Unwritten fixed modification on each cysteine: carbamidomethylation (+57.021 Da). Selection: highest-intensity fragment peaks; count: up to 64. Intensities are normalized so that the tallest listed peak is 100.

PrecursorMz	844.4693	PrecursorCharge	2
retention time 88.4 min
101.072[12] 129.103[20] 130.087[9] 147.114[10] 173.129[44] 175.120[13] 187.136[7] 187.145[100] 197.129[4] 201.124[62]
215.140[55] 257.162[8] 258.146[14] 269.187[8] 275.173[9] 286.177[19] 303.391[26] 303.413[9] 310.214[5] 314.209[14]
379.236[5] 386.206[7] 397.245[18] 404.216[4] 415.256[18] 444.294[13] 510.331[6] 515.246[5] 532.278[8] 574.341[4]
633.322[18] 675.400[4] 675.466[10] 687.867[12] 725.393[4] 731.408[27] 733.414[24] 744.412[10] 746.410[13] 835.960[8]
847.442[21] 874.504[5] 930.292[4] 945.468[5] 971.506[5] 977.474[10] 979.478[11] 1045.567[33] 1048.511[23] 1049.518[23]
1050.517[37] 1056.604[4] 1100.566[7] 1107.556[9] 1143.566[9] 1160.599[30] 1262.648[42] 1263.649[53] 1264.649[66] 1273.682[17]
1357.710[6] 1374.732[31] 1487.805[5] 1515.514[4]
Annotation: y1 +K = 147.114, y2 +Q = 275.173, y3 +E = 404.216, y4 +Q = 532.278, y5 +T = 633.322, y6 +L = 746.410, y7 +K = 874.504, y9 +GN = 1045.567, y10 +D = 1160.599, y11 +L = 1273.682, y12 +T = 1374.732, y12++ = 687.867, y13 +I = 1487.805, y13++ = 744.412, b2 +SI = 201.124, b3 +I = 314.209, b4 +T = 415.256, y1-H2O = 129.103, y1-NH3 = 130.087, y2-H2O = 257.162, y2-NH3 = 258.146, y3-H2O = 386.206, y4-NH3 = 515.246, y10-NH3 = 1143.566, y12-NH3 = 1357.710, b4-H2O = 397.245, b5-H2O = 510.331, a2 = 173.129, prec-NH3++ = 835.960, imm. Q = 101.072
Assignment: SIITLDGNKLTQEQK, almost certain
Calculated monoisotopic mass: 1686.9152 Da
Precursor mass error: +5.2 ppm
Matched intensity: 41%
Bonds covered: 12 of 14
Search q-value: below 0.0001
Species: Drosophila melanogaster
Order not shown by the fragments: S1-I2, G7-N8

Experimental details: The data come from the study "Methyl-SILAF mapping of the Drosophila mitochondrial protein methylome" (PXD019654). Origin (species): Drosophila melanogaster. Proteins were cut into peptides with trypsin. These are HCD spectra.